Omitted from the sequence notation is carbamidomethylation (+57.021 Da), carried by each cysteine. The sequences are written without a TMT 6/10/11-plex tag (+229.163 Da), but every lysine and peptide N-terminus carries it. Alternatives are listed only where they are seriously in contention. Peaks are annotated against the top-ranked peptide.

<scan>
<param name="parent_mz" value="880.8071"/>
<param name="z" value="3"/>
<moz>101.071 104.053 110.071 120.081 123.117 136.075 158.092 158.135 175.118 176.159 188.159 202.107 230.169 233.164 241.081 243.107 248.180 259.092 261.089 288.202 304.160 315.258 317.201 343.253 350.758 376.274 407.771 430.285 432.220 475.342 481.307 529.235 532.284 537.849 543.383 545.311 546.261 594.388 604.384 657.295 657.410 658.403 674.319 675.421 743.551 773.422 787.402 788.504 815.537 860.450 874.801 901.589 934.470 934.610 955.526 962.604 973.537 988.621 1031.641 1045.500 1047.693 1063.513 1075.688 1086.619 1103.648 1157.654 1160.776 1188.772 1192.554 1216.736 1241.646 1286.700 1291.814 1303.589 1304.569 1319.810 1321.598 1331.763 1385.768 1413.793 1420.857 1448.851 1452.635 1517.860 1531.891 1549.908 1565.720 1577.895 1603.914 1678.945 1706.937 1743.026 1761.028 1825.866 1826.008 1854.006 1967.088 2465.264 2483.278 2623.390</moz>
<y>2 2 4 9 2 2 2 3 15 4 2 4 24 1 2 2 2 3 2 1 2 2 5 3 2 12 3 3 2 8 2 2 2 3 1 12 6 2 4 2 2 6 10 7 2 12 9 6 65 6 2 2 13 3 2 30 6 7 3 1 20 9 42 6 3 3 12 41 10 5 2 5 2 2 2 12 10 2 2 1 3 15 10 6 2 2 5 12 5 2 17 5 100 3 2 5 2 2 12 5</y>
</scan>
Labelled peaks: 815.54: b3, 1075.69: b5, 1188.77: b6, 962.60: b4, 230.17: cleaved tag, 1047.69: a5, 1706.94: b10, 1448.85: b8, 175.12: y1, 934.47: y7, 1577.90: b9, 1319.81: b7, 1160.78: a6, 1321.60: y10, 674.32: y5, 1452.64: y11, 1192.55: y9, 120.08: immonium F, 787.40: y6, 1063.51: y8, 546.26: y4, 1565.72: y12, 1854.01: b11, 343.25: b1, 934.61: a4, 1825.87: y14, 259.09: internal EE, 1420.86: a8, 432.22: y3, 350.76: b2++, 104.05: immonium M, 529.24: y4-NH3, 158.09: y1-NH3, 101.07: immonium Q, 1678.95: a10, 304.16: y2, 1291.81: a7, 874.80: precursor-H2O+++, 1303.59: y10-H2O, 657.30: y5-NH3, 243.11: internal QN, 1549.91: a9, 315.26: a1, 1826.01: a11, 1967.09: b12, 1304.57: y10-NH3, 241.08: internal EE-H2O, 261.09: internal ME, 1045.50: y8-H2O
What it could be:
1. IKDFLLMEEEFIQNQER (confidence 99%)
Mods: only the fixed ones
Formula: C113[13C]8H192N26[15N]2O35S
Matched intensity: 60%
Backbone bonds with an ion: 16 of 16
Protein: 26S proteasome regulatory subunit 4 (NEMVEDRAFT_v1g176351, A7T284)
Position in protein: 69-85
Organism: Nematostella vectensis
Observed mass: 2639.399 Da
Residues the ladder does not order: none

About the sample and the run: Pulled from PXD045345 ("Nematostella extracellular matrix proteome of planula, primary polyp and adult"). This one is from Nematostella vectensis. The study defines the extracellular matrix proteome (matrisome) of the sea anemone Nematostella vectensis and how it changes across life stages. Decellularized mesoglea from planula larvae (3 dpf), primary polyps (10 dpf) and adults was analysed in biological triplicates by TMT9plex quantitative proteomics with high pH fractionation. Experimental condition: material: decellularized mesoglea (extracellular matrix). The peptides result from digestion with trypsin. The instrument in this experiment was Q Exactive.